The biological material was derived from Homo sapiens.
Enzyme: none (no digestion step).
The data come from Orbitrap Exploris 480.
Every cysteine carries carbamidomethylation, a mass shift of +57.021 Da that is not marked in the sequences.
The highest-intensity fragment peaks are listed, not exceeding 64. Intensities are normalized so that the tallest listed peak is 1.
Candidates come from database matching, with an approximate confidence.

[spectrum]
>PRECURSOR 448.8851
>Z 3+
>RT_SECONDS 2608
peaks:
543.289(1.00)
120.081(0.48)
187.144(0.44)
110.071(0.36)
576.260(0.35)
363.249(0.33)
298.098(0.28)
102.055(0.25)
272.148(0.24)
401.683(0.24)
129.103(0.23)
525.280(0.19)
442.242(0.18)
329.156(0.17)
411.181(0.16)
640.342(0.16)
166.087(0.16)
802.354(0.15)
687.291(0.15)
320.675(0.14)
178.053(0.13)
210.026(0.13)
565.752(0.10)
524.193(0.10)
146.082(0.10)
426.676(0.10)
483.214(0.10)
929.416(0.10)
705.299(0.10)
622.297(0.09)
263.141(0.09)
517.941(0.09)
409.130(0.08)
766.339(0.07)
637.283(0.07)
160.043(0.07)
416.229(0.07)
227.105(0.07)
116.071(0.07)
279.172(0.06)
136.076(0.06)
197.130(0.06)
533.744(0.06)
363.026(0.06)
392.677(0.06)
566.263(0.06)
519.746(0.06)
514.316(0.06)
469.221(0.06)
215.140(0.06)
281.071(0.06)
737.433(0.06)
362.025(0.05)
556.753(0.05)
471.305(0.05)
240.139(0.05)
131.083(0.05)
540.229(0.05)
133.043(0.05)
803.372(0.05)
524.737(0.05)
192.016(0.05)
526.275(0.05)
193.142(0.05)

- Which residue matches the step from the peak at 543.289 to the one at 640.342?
  The residue matching the gap of 97.053 is proline (P), residue mass 97.053.

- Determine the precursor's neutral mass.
  1343.633 Da = 3 × (m/z − 1.00728).

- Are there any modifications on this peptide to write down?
  No, nothing to report.

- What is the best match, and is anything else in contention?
  * TIRGDPECHLF: confident, 99%

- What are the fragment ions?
  102.055 = Imm-E, 110.071 = Imm-H, 120.081 = Imm-F, 133.043 = Imm-C(cam), 166.087 = y1, 187.144 = a2, 197.130 = b2-H2O, 215.140 = b2, 227.105 = int. PE, 263.141 = b5-H2O(2+), 272.148 = b5(2+), 279.172 = y2, 298.098 = int. CH, 320.675 = b6(2+), 329.156 = int. RGD, 392.677 = y6-H2O(2+), 401.683 = y6(2+), 411.181 = int. CHL, 416.229 = y3, 442.242 = int. IRGD, 524.193 = int. PECH, 524.737 = b9-H2O(2+), 525.280 = b5-H2O, 533.744 = b9(2+), 543.289 = b5, 556.753 = y9-H2O(2+), 565.752 = y9(2+), 576.260 = y4, 622.297 = y10(2+), 640.342 = b6, 687.291 = y5-H2O, 705.299 = y5, 802.354 = y6, 929.416 = b8

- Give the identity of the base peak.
  Ion: b5. m/z: 543.289. Corresponds to the first 5 residues (TIRGD), charge 1+.